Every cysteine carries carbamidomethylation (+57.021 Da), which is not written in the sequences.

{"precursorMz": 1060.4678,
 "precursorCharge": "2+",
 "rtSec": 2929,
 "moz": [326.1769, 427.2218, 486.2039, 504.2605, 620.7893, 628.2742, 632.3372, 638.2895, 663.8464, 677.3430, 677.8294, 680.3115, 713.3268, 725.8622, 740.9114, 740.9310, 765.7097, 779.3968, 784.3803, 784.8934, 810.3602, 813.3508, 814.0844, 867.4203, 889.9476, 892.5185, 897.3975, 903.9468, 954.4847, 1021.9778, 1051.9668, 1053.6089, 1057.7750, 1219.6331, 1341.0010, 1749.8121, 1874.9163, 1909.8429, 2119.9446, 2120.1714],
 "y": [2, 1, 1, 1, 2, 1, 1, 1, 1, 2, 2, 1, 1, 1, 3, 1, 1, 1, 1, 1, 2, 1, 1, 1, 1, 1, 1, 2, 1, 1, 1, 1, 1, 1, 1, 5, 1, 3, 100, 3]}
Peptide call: (pyro)-QVCPLDNSEWEFQKYGH
Estimated probability: 90%
Other possibilities: -
Error: +5.0 ppm
Share of listed intensity explained: 71%
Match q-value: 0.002
Neutral mass: 2118.921 Da
Stretches of unproven order: Q1-V2, P4-N7, E9-E11, F12-Q13, K14-H17
Labelled peaks:
p	2119.9446
y14	1749.8121
y15	1909.8429
b7	810.3602
b8	897.3975
y4	504.2605
p-NH3^2+	1051.9668
y6	779.3968

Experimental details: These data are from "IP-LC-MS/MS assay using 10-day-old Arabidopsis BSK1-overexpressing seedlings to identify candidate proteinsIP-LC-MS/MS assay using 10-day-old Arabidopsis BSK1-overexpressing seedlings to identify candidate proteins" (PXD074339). The sample analysed here came from Arabidopsis thaliana. Experimental condition: material: seedlings; time: 10 days; extract: anti-GFP immunoprecipitation. Cleavage enzyme: trypsin. For these measurements the instrument was timsTOF Pro and fragmentation was done by CID.